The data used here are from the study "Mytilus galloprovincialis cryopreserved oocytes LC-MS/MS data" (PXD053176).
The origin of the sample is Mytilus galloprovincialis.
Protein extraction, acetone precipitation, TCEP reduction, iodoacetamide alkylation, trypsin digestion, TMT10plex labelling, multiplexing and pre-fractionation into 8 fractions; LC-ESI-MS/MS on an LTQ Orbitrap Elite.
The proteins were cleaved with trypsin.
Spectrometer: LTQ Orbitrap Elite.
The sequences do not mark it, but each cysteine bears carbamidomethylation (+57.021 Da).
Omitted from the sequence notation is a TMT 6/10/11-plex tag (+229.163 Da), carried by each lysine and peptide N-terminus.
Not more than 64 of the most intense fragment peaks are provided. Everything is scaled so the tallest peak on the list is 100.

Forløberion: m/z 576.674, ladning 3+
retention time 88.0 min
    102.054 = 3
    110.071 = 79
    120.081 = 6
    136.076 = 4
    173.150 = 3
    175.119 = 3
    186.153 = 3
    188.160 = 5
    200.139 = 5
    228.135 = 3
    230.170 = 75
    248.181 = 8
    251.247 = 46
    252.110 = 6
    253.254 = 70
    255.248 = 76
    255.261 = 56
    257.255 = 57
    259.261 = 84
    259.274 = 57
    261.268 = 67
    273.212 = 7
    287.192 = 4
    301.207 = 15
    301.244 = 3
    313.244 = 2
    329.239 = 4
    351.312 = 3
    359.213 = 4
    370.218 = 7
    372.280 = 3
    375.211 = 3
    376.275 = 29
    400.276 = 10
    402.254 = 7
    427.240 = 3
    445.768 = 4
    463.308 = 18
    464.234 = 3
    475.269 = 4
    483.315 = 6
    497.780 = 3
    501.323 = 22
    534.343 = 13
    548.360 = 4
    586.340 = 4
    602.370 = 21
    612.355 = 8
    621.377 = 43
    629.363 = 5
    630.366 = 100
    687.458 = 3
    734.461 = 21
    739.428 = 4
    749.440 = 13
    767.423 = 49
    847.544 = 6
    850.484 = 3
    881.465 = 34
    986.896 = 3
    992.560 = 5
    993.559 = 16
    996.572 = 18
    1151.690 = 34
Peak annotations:
* 630.37 = b4
* 110.07 = imm. H
* 230.17 = cleaved tag
* 767.42 = b5
* 621.38 = y4
* 881.47 = b6
* 376.28 = y1
* 501.32 = b3
* 602.37 = a4
* 734.46 = y5
* 463.31 = y2
* 301.21 = b1
* 534.34 = y3
* 400.28 = b2
* 612.36 = b4-18
* 273.21 = a1
* 847.54 = y6
* 483.32 = b3-18
* 739.43 = a5
* 372.28 = a2
* 375.21 = b5-18(2+)
* 102.05 = imm. E
* 497.78 = b7(2+)
Leading candidate: AVTEHNLLSASK (very high)
Calculated monoisotopic mass: 1726.9983 Da
Matched intensity: 44%
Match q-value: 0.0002
Organism: Mytilus galloprovincialis
Order not fixed by the main ion series: none